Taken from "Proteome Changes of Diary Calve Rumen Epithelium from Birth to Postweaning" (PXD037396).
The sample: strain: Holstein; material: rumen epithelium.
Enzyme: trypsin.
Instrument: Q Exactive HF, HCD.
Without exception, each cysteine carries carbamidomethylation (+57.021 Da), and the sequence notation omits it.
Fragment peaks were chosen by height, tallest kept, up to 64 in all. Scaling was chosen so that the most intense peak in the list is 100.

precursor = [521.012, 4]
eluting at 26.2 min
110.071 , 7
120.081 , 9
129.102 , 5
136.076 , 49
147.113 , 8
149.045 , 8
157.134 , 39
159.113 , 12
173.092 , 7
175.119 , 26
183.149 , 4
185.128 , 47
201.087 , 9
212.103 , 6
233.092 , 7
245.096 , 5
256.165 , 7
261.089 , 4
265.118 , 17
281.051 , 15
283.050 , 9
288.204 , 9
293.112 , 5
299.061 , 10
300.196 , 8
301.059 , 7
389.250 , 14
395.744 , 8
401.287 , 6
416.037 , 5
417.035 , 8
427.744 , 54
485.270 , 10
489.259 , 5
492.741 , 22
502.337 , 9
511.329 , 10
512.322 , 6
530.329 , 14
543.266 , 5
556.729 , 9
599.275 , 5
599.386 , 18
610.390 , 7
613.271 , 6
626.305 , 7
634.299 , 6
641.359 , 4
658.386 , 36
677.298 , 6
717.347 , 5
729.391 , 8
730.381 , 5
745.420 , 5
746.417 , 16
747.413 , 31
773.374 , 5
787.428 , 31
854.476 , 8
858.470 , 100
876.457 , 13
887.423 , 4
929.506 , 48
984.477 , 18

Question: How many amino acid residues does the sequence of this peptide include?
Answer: 17 residues.

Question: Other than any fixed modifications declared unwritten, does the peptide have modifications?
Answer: No, none.

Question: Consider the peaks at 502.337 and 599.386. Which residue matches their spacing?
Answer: Gap of 97.049 observed, consistent with residue mass 97.053 for proline (P).

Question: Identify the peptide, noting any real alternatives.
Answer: YTCHVQHEGLQEPLTLR, very high, 99%

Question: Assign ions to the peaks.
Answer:
- H immonium, 110.071
- Y immonium, 136.076
- y1, 175.119
- b2, 265.118
- y2, 288.204
- y5(2+), 300.196
- y3, 389.250
- y4, 502.337
- b9(2+), 556.729
- y5, 599.386
- b10(2+), 613.271
- b11(2+), 677.298
Probably mixed in: LAAEQELIR/2 at m/z 521.80, with b2 185.128, b3 256.165, y3 401.287, y4 530.329, y5 658.386, y6 787.428, y7 858.470, y8 929.506